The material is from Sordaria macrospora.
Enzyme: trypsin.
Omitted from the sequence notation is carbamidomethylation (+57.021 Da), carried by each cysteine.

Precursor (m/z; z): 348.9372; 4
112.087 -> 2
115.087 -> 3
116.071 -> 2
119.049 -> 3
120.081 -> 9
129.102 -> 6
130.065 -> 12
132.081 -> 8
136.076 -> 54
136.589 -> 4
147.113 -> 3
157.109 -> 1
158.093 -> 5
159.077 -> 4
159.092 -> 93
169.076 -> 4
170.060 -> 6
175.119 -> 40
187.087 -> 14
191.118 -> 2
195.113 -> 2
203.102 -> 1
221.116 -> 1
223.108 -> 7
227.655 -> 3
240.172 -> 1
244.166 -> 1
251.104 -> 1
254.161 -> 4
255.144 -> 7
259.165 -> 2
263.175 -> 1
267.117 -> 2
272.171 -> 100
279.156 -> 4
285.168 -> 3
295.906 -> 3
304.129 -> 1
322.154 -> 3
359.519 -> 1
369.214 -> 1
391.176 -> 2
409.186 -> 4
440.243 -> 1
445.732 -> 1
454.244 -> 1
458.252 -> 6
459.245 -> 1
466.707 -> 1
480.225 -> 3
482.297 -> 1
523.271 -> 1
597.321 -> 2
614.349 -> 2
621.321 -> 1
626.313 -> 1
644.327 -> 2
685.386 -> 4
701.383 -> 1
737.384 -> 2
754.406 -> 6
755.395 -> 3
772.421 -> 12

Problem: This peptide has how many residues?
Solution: The peptide is 11 residues long.

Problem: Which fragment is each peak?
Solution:
y1 175.119
y2 272.171
y2++ 136.589
y3 458.252
b2++ 129.102
b5 614.349
b6 685.386
b7 772.421
y1-H2O 157.109
y1-NH3 158.093
y2-H2O 254.161
y2-NH3 255.144
y3-H2O 440.243
y3-NH3++ 221.116
b2-NH3 240.172
b3-NH3 369.214
b4-NH3 482.297
b5-NH3 597.321
b7-H2O 754.406
b7-NH3 755.395
int. AS 159.077
int. SY-CO 223.108
int. SY 251.104
imm R-NH3 112.087
imm Y 136.076
imm W 159.092

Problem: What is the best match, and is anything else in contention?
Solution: KKELDASYWPR
Confidence in the match: 99%

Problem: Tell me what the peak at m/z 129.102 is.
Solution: m/z 129.102 is due to b2++, that is, the first 2 residues (KK), charge 2+.

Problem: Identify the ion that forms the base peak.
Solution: At m/z 272.171 the ion is y2, which denotes the last 2 residues (PR), charge 1+.

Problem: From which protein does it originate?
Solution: CS domain-containing protein (SMACR_02474, A0A8S8ZKS4), residues 91 to 101.